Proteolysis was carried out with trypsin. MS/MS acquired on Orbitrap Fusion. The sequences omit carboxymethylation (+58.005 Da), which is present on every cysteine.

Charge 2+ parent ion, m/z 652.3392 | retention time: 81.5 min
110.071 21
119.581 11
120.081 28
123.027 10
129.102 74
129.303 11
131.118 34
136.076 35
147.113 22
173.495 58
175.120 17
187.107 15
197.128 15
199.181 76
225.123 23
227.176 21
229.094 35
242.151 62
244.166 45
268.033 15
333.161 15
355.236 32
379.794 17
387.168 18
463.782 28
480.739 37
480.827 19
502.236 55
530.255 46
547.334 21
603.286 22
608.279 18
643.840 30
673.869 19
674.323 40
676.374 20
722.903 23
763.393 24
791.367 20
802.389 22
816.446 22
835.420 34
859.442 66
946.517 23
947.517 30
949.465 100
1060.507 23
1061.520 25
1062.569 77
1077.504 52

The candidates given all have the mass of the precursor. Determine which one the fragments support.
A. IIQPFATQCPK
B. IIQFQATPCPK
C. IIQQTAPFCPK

B, i.e. IIQFQATPCPK.

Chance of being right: 0.99
Annotated peaks: 199.181 -> a2; 129.102 -> y1-H2O; 502.236 -> y4; 1077.504 -> y9; 530.255 -> y9-H2O^2+; 244.166 -> y2; 674.323 -> y6; 355.236 -> b3; 120.081 -> imm. F; 1060.507 -> b9; 603.286 -> y5; 802.389 -> y7; 147.113 -> y1; 227.176 -> b2; 387.168 -> y3-H2O